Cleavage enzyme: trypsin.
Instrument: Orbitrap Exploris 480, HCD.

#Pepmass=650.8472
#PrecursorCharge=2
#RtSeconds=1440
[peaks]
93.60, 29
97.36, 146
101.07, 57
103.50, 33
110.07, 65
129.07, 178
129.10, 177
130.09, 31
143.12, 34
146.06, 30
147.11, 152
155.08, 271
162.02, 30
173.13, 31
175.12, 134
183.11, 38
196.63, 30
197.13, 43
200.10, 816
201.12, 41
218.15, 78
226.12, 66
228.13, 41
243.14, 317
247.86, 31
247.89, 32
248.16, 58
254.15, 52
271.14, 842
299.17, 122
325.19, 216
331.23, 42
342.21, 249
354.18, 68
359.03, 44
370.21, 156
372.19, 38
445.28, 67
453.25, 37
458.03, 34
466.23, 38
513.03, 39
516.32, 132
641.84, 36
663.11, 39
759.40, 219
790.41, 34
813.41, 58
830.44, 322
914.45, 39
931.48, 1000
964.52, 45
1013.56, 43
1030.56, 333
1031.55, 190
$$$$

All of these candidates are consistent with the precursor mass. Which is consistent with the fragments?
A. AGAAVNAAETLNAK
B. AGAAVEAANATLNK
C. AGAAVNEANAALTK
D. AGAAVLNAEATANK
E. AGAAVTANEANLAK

Option: E; peptide: AGAAVTANEANLAK.

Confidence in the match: very strong, 99%
Labelled peaks:
101.07  a2
129.07  b2
129.10  y1-H2O
130.09  y1-NH3
147.11  y1
200.10  b3
201.12  y2-NH3
218.15  y2
228.13  internal NL
243.14  a4
271.14  b4
299.17  internal ANL
331.23  y3
342.21  a5
370.21  b5
445.28  y4
453.25  b6-H2O
516.32  y5
641.84  prec-H2O^2
759.40  y7
813.41  y8-NH3
830.44  y8
931.48  y9
1030.56  y10